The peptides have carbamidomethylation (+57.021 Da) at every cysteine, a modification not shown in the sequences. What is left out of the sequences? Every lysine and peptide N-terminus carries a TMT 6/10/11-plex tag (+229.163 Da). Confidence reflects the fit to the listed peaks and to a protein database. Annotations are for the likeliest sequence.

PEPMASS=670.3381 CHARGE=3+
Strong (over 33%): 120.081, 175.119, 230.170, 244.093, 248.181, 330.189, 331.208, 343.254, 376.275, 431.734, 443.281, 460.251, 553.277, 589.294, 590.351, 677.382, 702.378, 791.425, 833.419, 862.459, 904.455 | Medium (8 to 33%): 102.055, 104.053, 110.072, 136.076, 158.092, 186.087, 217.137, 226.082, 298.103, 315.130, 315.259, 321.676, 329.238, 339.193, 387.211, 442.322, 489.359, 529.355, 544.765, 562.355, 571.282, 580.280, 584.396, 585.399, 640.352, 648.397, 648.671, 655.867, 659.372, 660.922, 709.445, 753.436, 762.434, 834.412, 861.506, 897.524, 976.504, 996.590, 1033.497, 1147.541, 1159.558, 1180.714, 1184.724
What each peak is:
175.119: y1 +R
331.208: y3 +GV
460.251: y4 +E
589.294: y5 +E
702.378: y6 +I
833.419: y7 +M
904.455: y8 +A
1033.497: y9 +E
1147.541: y10 +N
329.238: b1 +V
443.281: b2 +N
590.351: b3 +F
677.382: b4 +S
791.425: b5 +N
862.459: b6 +A
976.504: b7 +N
158.092: y1-NH3
571.282: y5-H2O
659.372: b4-H2O
1159.558: b9-NH3
562.355: a3
186.087: int NA
226.082: int NE-H2O
244.093: int NE
315.130: int ANE
102.055: E immonium
104.053: M immonium
120.081: F immonium
230.170: cleaved tag
Candidates:
1) VNFSNANEAMIEEGVR (prob. 99%)
Modified residues: only the fixed ones
Elemental formula: C82[13C]4H138N23[15N]O29S
Theoretical neutral mass: 2007.9887 Da
Precursor mass error: +1.9 ppm
Share of listed intensity explained: 60%
Cleavages seen: 14 of 15
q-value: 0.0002
Precursor neutral mass: 2007.992 Da
Looks chimeric with: LVSTGYLK (2+, m/z 669.92): y1 376.275, b2 442.322, y2 489.359, b3 529.355, y4 709.445, y6 897.524, y7 996.590

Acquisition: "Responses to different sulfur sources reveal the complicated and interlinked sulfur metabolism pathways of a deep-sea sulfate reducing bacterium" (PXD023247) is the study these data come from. Sample from Oceanidesulfovibrio marinus. Experimental condition: run type: fraction series; strain: CS1; material: cells. Peptides were generated by digestion with trypsin. Measured on Q Exactive Plus (HCD).